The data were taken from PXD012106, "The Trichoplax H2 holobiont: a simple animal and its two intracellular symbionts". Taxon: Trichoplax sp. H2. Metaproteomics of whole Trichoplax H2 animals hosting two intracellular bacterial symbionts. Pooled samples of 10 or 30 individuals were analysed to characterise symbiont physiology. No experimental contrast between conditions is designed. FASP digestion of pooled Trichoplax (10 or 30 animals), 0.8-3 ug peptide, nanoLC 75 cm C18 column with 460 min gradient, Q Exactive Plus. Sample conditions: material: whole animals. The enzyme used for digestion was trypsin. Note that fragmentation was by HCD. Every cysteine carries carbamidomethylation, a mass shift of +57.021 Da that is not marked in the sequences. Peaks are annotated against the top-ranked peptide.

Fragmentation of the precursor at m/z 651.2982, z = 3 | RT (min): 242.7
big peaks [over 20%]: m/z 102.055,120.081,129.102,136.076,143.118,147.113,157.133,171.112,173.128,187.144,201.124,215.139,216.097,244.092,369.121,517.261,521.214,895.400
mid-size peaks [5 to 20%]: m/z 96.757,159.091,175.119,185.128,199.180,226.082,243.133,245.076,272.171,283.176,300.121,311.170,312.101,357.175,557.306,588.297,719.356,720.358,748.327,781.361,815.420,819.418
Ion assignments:
147.113: y1 +K
517.261: y5
588.297: y6 +A
748.327: y7 +C
895.400: y8 +F
185.128: b2 +AI
129.102: y1-H2O
201.124: y2-NH3
157.133: a2
226.082: internal-GEG-H2O
244.092: internal-GEG
300.121: internal-PDS
357.175: internal-IGEG
102.055: E immonium
120.081: F immonium
159.091: W immonium
Putative peptide: AIGEGTWNEVFCAPDSAK - 90%
Calculated monoisotopic mass: 1950.8782 Da; Intensity explained: 45%; Bonds covered: 6 of 17; Protein match: Major facilitator superfamily (MFS) profile domain-containing protein (TRIADDRAFT_64243, B3S799); Observed mass: 1950.873 Da; Residues whose order the peaks leave open: A1-I2, G3-V10, P14-A17